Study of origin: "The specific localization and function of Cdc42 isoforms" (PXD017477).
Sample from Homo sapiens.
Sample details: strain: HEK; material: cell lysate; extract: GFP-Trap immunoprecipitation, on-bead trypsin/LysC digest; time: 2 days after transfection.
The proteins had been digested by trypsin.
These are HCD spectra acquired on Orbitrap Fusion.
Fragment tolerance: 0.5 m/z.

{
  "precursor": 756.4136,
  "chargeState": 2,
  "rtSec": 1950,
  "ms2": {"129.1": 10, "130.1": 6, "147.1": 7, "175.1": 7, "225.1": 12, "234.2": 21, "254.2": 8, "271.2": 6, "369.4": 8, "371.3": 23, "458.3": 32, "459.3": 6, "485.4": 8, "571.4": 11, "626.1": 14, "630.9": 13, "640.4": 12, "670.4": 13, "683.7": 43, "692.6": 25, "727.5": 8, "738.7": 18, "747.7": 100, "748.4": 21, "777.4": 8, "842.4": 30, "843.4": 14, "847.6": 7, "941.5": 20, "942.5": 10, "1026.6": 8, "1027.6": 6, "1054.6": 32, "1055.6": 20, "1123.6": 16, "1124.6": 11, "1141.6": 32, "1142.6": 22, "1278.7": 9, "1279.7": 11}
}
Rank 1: NRITLEDVISHSK
Probability: 99%
Competing matches: none found
Error: +1.5 ppm | Intensity explained: 74% | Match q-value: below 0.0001 | Protein: Ras GTPase-activating-like protein IQGAP2 (IQGAP2, Q13576) | Protein's organism: Homo sapiens | Residues the ladder does not order: N1-R2, I3-T4, L5-E6
Ion assignments:
147.1: y1
234.2: y2
371.3: y3
458.3: y4
670.4: y6
271.2: b2
485.4: b4
727.5: b6
842.4: b7
941.5: b8
1054.6: b9
1141.6: b10
1278.7: b11
683.7: b12++
129.1: y1-H2O
254.2: b2-NH3
1123.6: b10-H2O
1026.6: a9
571.4: y5 or b10++
747.7: p-H2O++
459.3: y4 isotope
843.4: b7 isotope
942.5: b8 isotope
1055.6: b9 isotope
1142.6: b10 isotope